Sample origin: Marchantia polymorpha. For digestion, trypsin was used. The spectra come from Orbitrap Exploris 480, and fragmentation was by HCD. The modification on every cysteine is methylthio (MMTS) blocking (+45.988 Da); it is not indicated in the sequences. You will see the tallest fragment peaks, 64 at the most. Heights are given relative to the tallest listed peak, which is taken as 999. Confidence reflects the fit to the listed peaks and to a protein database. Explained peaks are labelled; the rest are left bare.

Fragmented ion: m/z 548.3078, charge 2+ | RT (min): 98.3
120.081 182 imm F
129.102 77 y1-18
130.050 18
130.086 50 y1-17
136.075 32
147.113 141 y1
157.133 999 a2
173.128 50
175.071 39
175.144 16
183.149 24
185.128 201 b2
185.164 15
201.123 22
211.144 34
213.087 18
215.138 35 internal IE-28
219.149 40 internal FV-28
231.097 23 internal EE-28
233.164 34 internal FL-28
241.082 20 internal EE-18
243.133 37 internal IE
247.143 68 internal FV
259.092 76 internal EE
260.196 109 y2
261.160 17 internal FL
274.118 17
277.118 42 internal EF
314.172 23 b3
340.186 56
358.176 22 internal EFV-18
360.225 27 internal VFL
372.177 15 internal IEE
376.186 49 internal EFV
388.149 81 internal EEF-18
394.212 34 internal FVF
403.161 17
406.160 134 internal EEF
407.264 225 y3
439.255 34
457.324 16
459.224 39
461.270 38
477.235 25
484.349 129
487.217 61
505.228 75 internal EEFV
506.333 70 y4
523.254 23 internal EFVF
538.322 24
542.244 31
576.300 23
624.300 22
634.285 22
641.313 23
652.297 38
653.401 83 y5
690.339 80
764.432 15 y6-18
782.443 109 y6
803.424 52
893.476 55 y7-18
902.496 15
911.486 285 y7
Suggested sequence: AIEEFVFLK, high
Elemental formula: C54H82N10O14; Precursor error: -0.1 ppm; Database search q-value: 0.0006; Organism: Marchantia polymorpha; Neutral mass: 1094.601 Da; Peptide ends: one end was not made by the enzyme; Stretches of unproven order: A1-I2